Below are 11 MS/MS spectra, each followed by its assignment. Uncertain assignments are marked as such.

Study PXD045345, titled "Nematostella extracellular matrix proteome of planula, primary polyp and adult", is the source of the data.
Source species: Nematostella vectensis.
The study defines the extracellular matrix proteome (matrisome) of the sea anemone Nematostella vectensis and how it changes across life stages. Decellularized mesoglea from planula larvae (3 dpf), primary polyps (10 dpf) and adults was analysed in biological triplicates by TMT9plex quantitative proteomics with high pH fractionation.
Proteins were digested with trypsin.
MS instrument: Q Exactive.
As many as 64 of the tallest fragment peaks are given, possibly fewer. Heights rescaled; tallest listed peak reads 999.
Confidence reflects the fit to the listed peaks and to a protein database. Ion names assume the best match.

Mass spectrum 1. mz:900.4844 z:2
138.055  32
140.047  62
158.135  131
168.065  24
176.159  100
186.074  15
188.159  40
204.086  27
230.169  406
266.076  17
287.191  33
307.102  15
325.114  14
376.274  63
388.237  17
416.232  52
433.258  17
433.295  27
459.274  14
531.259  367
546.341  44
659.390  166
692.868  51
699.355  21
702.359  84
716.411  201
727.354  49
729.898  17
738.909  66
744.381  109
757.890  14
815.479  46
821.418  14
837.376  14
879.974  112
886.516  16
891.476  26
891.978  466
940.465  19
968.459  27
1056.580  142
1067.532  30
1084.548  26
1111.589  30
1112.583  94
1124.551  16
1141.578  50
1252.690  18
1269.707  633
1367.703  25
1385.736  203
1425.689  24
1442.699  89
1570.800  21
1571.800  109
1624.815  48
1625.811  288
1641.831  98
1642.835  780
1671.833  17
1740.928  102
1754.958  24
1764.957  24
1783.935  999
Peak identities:
230.17  tag ion
287.19  b1
376.27  y1
388.24  a2
416.23  b2
433.30  y2
531.26  b3
546.34  y3
659.39  y4
692.87  y12^2
716.41  y5
727.35  b5-NH3
744.38  b5
815.48  y6
886.52  y7
891.48  parent-H2O^2
968.46  b8-NH3
1056.58  y9
1067.53  b9-NH3
1084.55  b9
1124.55  b10-NH3
1141.58  b10
1252.69  y11-NH3
1269.71  y11
1367.70  y12-NH3
Possible sequences: {"[+229.1629]-GEDGRP[+15.9949]GAVGP[+15.9949]P[+15.9949]GK[+229.1629]": "75%"}

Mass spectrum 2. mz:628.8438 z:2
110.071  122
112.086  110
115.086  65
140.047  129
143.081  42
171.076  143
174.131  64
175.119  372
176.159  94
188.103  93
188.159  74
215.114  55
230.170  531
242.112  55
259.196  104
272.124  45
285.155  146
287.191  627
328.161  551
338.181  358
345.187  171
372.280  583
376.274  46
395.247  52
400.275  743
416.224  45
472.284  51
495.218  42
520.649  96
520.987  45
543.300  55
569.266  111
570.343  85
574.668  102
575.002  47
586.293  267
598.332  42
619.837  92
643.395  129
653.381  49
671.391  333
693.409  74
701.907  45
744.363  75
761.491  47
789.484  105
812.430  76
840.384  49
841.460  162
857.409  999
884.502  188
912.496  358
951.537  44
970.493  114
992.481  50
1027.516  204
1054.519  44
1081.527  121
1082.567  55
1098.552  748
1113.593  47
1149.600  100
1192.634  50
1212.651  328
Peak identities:
112.09  immonium R-NH3
143.08  int P[+15.9949]G-CO
171.08  int P[+15.9949]G
175.12  y1
215.11  y2-NH3
230.17  tag ion
242.11  int P[+15.9949]GA
259.20  a1
272.12  int P[+15.9949]GT
287.19  b1
328.16  y3-NH3
345.19  y3
372.28  a2
400.28  b2
416.22  y4
569.27  y6-NH3
570.34  b4
586.29  y6
619.84  parent-H2O^2
643.40  a5
653.38  b5-H2O
671.39  b5
744.36  y8
840.38  y9-NH3
841.46  b7
857.41  y9
884.50  a8
912.50  b8
970.49  y10
1082.57  b10
Possible sequences: {"[+229.1629]-GLP[+15.9949]GTP[+15.9949]GAP[+15.9949]GR": "75%"}

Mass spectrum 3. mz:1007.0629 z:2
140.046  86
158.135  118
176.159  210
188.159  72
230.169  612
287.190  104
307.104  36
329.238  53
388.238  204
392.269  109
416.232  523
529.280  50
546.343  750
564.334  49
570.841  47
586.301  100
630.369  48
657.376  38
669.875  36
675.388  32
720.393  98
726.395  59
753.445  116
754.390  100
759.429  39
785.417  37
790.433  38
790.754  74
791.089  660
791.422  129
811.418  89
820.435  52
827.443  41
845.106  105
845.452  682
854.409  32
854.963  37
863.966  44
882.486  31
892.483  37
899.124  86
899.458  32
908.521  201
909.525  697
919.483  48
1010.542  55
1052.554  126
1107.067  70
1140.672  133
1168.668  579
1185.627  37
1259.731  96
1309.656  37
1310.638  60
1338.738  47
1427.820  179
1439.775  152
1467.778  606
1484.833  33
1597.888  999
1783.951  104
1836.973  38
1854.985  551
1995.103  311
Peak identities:
230.17  tag ion
287.19  b1
388.24  a2
416.23  b2
529.28  b3
546.34  y3
586.30  b4
630.37  y8^2
657.38  y4-H2O
669.88  b10^2
675.39  y4
726.40  a6
753.45  int P[+15.9949]GPAGK[+229.1629]
754.39  b6
811.42  b7
827.44  y6-H2O
845.45  y6
854.96  y13-H2O^2
863.97  y13^2
1140.67  a8
1168.67  b8
1259.73  y8
1338.74  b10
1427.82  y10
1439.78  a11
1467.78  b11
1484.83  y11
1597.89  y12
Possible sequences: {"[+229.1629]-GEP[+15.9949]GPAGK[+229.1629]P[+15.9949]GEP[+15.9949]GK[+229.1629]": "75%"}

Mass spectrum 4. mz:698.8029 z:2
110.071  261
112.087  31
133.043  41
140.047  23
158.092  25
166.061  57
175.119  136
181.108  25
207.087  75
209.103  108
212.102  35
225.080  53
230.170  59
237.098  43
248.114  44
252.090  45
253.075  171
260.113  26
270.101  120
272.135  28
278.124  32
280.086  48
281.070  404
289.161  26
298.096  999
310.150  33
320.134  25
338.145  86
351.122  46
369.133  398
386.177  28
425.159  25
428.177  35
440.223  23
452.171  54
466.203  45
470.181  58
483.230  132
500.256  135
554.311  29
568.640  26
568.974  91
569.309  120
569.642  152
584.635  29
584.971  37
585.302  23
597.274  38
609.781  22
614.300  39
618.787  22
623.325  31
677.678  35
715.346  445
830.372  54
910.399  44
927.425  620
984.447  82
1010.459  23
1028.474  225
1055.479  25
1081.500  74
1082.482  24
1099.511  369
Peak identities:
110.07  immonium H
112.09  immonium R-NH3
133.04  a1
158.09  y1-NH3
175.12  y1
181.11  int HA-CO
209.10  int HA
212.10  int NP
270.10  a2
272.14  y2-NH3
280.09  b2-H2O
289.16  y2
298.10  b2
310.15  int HAT
351.12  b3-H2O
369.13  b3
386.18  y3-NH3
428.18  int PDTN
452.17  b4-H2O
470.18  b4
483.23  y4-NH3
500.26  y4
597.27  y5-NH3
609.78  y11-H2O^2
614.30  y5
618.79  y11^2
715.35  y6
830.37  y7
910.40  y8-NH3
927.43  y8
1010.46  y9-H2O
1028.47  y9
1081.50  y10-H2O
1082.48  y10-NH3
1099.51  y10
Possible sequences: {"C[+57.0215]HATPDTNPNNR": "99%"}
Molecular formula: C54H85N21O21S
Intensity explained: 71%
Taxon: Nematostella vectensis

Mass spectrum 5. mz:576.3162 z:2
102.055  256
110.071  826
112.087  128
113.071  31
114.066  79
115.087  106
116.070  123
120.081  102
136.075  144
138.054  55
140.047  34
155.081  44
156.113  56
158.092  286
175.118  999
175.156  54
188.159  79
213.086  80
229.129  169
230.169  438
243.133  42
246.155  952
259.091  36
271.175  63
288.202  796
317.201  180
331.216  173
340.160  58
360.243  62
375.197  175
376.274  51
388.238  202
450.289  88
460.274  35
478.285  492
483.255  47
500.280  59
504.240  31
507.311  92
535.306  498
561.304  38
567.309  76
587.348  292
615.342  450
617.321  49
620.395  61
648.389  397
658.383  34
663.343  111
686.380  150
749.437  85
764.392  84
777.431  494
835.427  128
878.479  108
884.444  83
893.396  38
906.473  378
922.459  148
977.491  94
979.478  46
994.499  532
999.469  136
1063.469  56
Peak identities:
102.06  immonium E
112.09  immonium R-NH3
120.08  immonium F
158.09  y1-NH3
175.12  y1
229.13  y2-NH3
230.17  tag ion
243.13  int LE
246.16  y2
259.09  int EE
317.20  b1
360.24  a2
375.20  y3
388.24  b2
504.24  y4
507.31  a3
535.31  b3
567.31  parent-H2O^2
617.32  y5
620.40  a4
648.39  b4
749.44  a5
764.39  y6
777.43  b5
835.43  y7
878.48  a6
906.47  b6
Possible sequences: {"[+229.1629]-SAFLEEAR": "99%"}
Molecular formula: C48[13C]4H83N12[15N]O16
Intensity explained: 53%
Taxon: Nematostella vectensis

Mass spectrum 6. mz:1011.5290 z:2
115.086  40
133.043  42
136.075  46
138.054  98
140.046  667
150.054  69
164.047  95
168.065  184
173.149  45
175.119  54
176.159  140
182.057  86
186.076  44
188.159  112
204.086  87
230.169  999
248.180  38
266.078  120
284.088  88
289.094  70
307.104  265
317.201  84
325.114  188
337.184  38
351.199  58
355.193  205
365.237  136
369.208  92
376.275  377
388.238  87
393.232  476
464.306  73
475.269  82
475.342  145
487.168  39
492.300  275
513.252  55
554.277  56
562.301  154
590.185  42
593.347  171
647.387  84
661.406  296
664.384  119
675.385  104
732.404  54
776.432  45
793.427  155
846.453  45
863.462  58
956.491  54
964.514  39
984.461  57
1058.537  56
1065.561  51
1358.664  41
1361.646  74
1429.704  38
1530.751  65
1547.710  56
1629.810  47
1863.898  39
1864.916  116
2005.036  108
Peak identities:
136.08  immonium Y
230.17  tag ion
365.24  a1
376.28  y1
393.23  b1
464.31  a2
475.34  y2
492.30  b2
593.35  b3
661.41  y4
664.38  b4
776.43  y5
793.43  b5
863.46  y6
956.49  b6
964.51  y7
1065.56  y8
Possible sequences: {"[+229.1629]-YVTAEYTTSDGEVK[+229.1629] via the M+1 peak": "99%"}
Molecular formula: C84[13C]8H143N17[15N]2O31
Intensity explained: 44%
Taxon: Nematostella vectensis

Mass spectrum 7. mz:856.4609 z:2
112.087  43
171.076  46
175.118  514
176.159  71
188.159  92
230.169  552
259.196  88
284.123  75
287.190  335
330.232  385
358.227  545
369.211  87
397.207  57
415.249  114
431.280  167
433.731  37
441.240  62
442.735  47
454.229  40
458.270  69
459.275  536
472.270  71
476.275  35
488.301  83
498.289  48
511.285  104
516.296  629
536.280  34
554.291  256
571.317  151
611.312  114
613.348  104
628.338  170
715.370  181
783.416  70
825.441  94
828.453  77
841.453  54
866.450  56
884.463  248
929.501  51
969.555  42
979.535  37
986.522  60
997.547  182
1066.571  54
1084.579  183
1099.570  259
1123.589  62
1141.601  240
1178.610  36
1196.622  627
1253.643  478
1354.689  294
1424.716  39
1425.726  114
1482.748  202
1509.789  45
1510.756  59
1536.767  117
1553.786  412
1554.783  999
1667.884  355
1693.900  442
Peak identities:
112.09  immonium R-NH3
171.08  int P[+15.9949]G
175.12  y1
230.17  tag ion
259.20  a1
284.12  int GP[+15.9949]P[+15.9949]
287.19  b1
330.23  a2
358.23  b2
397.21  int P[+15.9949]P[+15.9949]GI
431.28  a3
441.24  y4-NH3
458.27  y4
459.28  b3
488.30  a4
498.29  b4-H2O
516.30  b4
554.29  y5-NH3
571.32  y5
611.31  y6-NH3
613.35  b5
628.34  y6
715.37  y7
783.42  b7
828.45  y8
866.45  b8-H2O
884.46  b8
929.50  y9
969.56  a9
979.54  b9-H2O
986.52  y10
997.55  b9
1066.57  b10-H2O
1084.58  b10
1099.57  y11
1123.59  b11-H2O
1141.60  b11
1178.61  y12-H2O
1196.62  y12
1253.64  y13
1354.69  y14
1424.72  b14
1425.73  y15
Possible sequences: {"[+229.1629]-GATGPP[+15.9949]GTISGP[+15.9949]P[+15.9949]GIR": "75%"}

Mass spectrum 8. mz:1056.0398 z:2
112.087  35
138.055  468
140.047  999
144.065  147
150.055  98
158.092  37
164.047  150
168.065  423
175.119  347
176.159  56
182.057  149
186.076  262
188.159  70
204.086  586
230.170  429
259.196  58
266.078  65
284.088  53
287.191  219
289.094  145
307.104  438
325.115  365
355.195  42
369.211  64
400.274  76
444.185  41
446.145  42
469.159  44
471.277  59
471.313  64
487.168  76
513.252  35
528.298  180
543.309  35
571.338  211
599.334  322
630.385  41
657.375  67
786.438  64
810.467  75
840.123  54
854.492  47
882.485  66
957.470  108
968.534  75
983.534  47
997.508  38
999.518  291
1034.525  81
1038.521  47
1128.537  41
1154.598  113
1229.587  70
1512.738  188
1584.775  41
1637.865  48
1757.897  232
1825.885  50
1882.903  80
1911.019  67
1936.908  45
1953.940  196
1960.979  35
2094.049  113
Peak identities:
112.09  immonium R-NH3
158.09  y1-NH3
175.12  y1
230.17  tag ion
259.20  a1
287.19  b1
355.20  int AP[+15.9949]GI
444.19  y4-NH3
471.28  b3
528.30  b4
571.34  a5
599.33  b5
854.49  a8
882.49  b8
957.47  y10
983.53  b9
1128.54  y12
1154.60  b11
1229.59  y13
1512.74  y16
Possible sequences: {"[+229.1629]-GPSGAP[+15.9949]GITGNPGATGINGDR": "40%"}

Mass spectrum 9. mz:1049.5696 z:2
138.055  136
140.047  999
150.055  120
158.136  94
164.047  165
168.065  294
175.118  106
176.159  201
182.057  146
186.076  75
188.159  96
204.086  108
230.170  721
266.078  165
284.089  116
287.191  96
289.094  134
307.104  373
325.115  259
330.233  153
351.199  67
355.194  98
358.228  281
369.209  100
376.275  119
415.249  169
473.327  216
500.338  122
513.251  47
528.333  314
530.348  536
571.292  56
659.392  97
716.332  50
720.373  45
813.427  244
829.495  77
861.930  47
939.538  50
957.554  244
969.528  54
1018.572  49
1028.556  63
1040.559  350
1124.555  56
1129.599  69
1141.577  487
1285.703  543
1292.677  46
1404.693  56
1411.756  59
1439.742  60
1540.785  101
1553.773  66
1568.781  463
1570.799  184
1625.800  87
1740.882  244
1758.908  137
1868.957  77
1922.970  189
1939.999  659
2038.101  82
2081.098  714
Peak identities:
230.17  tag ion
330.23  a1
358.23  b1
376.28  y1
415.25  b2
473.33  y2
500.34  a3
528.33  b3
530.35  y3
571.29  b9^2
659.39  y4
720.37  b12^2
813.43  b6
829.50  y6
861.93  b15^2
939.54  y7-H2O
957.55  y7
969.53  b7
1040.56  parent-H2O^2
1124.56  b9-NH3
1129.60  y9
1141.58  b9
1285.70  y10
1439.74  b12
1540.79  a13
1553.77  y13-NH3
1568.78  b13
1570.80  y13
1625.80  b14
Possible sequences: {"[+229.1629]-QGLP[+15.9949]GDRGDQGLEGPK[+229.1629]": "70%"}

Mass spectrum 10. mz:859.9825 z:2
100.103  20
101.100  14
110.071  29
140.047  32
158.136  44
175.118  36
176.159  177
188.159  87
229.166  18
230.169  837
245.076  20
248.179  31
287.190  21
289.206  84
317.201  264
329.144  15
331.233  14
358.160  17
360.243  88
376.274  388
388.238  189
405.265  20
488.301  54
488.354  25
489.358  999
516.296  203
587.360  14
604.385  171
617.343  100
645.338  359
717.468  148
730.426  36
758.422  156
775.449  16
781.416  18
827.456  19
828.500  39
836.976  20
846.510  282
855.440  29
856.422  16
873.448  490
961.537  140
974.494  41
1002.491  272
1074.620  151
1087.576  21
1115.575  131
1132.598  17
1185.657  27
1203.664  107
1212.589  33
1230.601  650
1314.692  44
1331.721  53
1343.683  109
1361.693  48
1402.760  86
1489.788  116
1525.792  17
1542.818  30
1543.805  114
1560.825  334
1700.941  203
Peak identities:
230.17  tag ion
245.08  int DE
289.21  a1
317.20  b1
329.14  int AQE
358.16  int ELD
360.24  a2
376.27  y1
388.24  b2
488.30  a3
489.36  y2
516.30  b3
587.36  y3-NH3
604.39  y3
617.34  a4
645.34  b4
717.47  y4
730.43  a5
758.42  b5
828.50  y5-H2O
846.51  y5
855.44  b6-H2O
856.42  b6-NH3
873.45  b6
961.54  y6
974.49  a7
1002.49  b7
1074.62  y7
1087.58  a8
1115.58  b8
1185.66  y8-H2O
1203.66  y8
1212.59  b9-H2O
1230.60  b9
1314.69  y9-NH3
1331.72  y9
1343.68  b10
1402.76  y10
Possible sequences: {"[+229.1629]-SAQELDELDLK[+229.1629]": "99%"}
Molecular formula: C69[13C]8H129N15[15N]2O26
Intensity explained: 82%
Taxon: Nematostella vectensis

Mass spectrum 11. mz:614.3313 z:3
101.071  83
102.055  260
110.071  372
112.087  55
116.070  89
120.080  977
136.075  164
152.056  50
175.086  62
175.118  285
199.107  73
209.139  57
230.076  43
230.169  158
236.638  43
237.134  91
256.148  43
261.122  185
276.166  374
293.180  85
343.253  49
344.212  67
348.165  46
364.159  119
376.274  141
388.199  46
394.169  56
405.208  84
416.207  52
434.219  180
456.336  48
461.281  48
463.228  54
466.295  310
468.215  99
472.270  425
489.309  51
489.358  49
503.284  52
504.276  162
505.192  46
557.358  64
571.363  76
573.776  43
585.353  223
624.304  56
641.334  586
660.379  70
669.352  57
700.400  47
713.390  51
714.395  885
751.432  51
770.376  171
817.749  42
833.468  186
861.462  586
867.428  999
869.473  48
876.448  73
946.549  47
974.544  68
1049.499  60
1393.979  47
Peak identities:
101.07  immonium Q
102.06  immonium E
110.07  immonium H
112.09  immonium R-NH3
120.08  immonium F
175.12  y1
209.14  int HV-CO
230.17  tag ion
237.13  int HV
276.17  y2
344.21  b1
364.16  int PEH
405.21  y3
434.22  y7^2
463.23  int PEHV
472.27  b2
503.28  int LEFI
504.28  y4
557.36  a3
585.35  b3
624.30  y5-NH3
641.33  y5
669.35  b9^2
714.40  b4
770.38  y6
833.47  a5
861.46  b5
867.43  y7
946.55  a6
974.54  b6
Possible sequences: {"[+229.1629]-NQLEFIPEHVETR": "99%"}
Molecular formula: C79[13C]4H130N21[15N]O25
Intensity explained: 76%
Taxon: Nematostella vectensis